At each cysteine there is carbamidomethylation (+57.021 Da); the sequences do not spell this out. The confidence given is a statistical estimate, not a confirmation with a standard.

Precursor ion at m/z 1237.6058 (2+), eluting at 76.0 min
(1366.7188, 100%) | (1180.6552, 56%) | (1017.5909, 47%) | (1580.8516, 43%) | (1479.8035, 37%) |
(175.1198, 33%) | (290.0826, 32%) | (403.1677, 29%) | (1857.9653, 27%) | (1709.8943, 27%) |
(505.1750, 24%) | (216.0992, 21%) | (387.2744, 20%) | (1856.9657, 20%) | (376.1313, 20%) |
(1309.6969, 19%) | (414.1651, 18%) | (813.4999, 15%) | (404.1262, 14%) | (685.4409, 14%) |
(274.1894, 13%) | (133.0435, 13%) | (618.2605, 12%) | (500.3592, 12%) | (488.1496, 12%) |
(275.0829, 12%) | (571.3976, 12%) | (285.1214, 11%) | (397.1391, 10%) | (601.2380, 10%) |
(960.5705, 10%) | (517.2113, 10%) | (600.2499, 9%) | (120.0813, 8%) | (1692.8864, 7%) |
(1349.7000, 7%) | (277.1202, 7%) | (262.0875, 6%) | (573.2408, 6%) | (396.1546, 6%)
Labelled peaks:
175.1198 → y1 +R
274.1894 → y2 +V
387.2744 → y3 +L
500.3592 → y4 +L
571.3976 → y5 +A
685.4409 → y6 +N
813.4999 → y7 +Q
960.5705 → y8 +F
1017.5909 → y9 +G
1180.6552 → y10 +Y
1309.6969 → y11 +E
1366.7188 → y12 +G
1479.8035 → y13 +L
1580.8516 → y14 +T
1709.8943 → y15 +E
1856.9657 → y16 +F
216.0992 → b2 +TN
376.1313 → b3 +C
505.1750 → b4 +E
618.2605 → b5 +L
1349.7000 → y12-NH3
488.1496 → b4-NH3
600.2499 → b5-H2O
601.2380 → b5-NH3
262.0875 → int(CE-CO)
275.0829 → int(NC)
277.1202 → int(FE)
290.0826 → int(CE)
403.1677 → int(CEL)
404.1262 → int(NCE)
517.2113 → int(NCEL)
120.0813 → imm(F)
133.0435 → imm(C(cam))
1857.9653 → y16 isotope
Putative peptide: TNCELFETLGEYGFQNALLVR (prob. 99%)
Mass error: +0.9 ppm
Intensity explained: 93%
Backbone bonds with an ion: 19 of 20
Precursor neutral mass: 2473.197 Da

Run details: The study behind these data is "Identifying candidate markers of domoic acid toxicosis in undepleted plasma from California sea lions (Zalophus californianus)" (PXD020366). The origin of the sample is Zalophus californianus. Experimental condition: material: plasma, undepleted. The peptides result from digestion with trypsin. Measured on Orbitrap Fusion Lumos.